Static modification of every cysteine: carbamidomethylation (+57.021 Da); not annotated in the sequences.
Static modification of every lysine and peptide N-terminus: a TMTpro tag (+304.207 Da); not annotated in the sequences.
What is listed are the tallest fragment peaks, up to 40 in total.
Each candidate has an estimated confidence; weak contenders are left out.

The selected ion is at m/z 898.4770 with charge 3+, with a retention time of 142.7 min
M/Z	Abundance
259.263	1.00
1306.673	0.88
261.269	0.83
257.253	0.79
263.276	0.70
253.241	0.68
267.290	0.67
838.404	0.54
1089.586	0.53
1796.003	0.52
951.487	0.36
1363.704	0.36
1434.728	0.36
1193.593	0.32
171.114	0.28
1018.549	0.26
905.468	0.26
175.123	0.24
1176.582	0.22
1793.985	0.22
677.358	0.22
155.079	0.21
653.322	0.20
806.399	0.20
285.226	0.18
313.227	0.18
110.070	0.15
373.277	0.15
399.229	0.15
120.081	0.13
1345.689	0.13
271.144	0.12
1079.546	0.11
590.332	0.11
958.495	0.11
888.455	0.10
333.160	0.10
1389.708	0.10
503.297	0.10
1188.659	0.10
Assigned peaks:
503.297	y4
590.332	y5
677.358	y6
806.399	y7
905.468	y8
1018.549	y9
1089.586	y10
1188.659	y11
653.322	b4
838.404	b6
951.487	b7
1079.546	b8
1193.593	b9
1306.673	b10
1363.704	b11
1434.728	b12
1345.689	b11-18
171.114	int. LG
Proposed sequence: GM(ox)GSGQLQNLGAAVAIVESSNTIR [confident]
Chemical formula: C106[13C]7H194N32[15N]2O39S
Theoretical neutral mass: 2692.4139 Da
Precursor error: -1.7 ppm
Share of listed intensity explained: 41%
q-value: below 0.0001
Precursor neutral mass: 2692.409 Da

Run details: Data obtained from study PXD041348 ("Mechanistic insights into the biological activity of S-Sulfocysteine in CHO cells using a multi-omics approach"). Species: Cricetulus griseus. Conditions of this sample: run type: fraction series; strain: CHO-K1 GS; material: cells; extract: tryptic peptides, high pH reversed-phase fraction; fraction: fraction 3. Enzymatic digestion was performed using trypsin. Measurements were performed with timsTOF Pro as the instrument.